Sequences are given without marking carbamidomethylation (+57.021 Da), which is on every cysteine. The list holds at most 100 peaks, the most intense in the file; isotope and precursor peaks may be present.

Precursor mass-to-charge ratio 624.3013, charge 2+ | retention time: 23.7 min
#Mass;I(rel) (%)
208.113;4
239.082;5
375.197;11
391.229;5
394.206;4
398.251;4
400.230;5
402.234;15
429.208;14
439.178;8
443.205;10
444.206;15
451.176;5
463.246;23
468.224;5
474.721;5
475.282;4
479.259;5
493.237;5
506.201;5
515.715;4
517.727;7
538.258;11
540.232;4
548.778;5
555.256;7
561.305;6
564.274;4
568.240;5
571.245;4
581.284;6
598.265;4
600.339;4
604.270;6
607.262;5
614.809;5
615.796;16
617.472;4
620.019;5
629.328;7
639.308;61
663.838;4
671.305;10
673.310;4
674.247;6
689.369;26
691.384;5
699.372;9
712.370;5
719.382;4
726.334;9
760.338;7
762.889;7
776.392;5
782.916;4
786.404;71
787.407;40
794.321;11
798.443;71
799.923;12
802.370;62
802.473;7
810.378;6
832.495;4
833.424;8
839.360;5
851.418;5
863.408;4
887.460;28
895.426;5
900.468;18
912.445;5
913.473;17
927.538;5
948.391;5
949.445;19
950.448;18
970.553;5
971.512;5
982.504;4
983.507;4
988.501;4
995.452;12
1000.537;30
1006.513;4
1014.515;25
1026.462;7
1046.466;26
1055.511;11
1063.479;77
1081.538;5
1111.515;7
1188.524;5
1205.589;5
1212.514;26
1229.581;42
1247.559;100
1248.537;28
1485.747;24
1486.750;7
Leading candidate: AINFYTYGNGK
Estimated probability: 99%
Intensity explained: 22%; Bond coverage: 6 of 10; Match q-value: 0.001; Taxon: Periconia digitata; Residues the ladder does not order: A1-I2, G8-K11
Fragment matches:
  1063.479 y(9)
  802.370 y(7)
  639.308 y(6)
  949.445 y(8)
  950.448 y(8) iso1
  615.796 parent-NH3 2+
  429.208 b(4)-NH3
  375.197 y(4)
  538.258 y(5)
  1026.462 b(9)-H2O

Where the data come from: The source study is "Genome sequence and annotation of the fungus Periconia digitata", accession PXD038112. The sample analysed here came from Periconia digitata. The proteins were cleaved with trypsin. MS used: timsTOF Pro.